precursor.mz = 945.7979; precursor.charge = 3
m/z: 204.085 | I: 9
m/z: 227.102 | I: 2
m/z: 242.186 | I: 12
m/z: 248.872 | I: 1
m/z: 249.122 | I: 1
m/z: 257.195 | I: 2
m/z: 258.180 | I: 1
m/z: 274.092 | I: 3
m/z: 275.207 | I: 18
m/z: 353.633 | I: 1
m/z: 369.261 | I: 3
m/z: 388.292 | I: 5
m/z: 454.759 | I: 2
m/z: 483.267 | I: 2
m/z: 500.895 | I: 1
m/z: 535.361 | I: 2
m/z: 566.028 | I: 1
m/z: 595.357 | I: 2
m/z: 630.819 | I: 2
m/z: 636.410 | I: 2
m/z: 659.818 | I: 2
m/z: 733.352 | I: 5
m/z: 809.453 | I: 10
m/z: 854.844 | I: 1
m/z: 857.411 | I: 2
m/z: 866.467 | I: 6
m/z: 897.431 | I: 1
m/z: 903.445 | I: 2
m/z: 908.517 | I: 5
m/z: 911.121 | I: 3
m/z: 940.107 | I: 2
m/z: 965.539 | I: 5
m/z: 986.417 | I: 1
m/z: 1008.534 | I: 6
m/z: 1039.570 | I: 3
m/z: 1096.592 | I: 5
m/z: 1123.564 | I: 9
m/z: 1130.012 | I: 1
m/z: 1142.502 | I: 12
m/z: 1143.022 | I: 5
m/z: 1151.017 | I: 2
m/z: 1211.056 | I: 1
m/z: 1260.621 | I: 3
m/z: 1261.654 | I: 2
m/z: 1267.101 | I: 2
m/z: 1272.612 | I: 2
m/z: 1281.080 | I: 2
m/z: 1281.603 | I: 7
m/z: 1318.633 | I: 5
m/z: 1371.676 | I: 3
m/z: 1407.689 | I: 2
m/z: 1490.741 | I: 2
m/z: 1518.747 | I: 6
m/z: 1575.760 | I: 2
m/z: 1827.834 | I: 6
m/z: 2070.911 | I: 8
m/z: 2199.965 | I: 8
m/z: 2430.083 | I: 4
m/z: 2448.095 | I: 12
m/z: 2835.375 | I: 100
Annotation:
mz,ion
275.207,y2 +KK
388.292,y3 +L
535.361,y4 +F
636.410,y5 +T
1008.534,y8 +NEE
1123.564,y9 +D
1260.621,y10 +H
630.819,y10 2+
1407.689,y11 +F
369.261,b3 +LVR
595.357,b5 +PE
866.467,b7 +VD[Carbamidomethyl]
965.539,b8 +V
483.267,b8 2+
1096.592,b9 +M
1575.760,b13
1827.834,b15 +HD
2070.911,b17 +NE
2199.965,b18 +E
1151.017,b19 2+ +T
2448.095,b20 +F
1281.080,b21 2+ +L
257.195,y2-H2O
258.180,y2-NH3
1142.502,b19-NH3 2+
2430.083,b20-H2O
940.107,p-NH3 3+
2835.375,p
Best hit: LVRPEVD[Carbamidomethyl]VMC[Carbamidomethyl]TAFHDNEETFLKK, uncertain, 40%; or LVRPEVDVM[Carbamidomethyl]C[Carbamidomethyl]TAFHDNEETFLKK, outside chance, 30%
Localization is not certain.
Precursor neutral mass: 2834.372 Da

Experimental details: Taxonomy: Homo sapiens. Protease: trypsin. The measurements were made on Q Exactive. Fragments with a clear isotope pattern were recalculated as singly charged ions.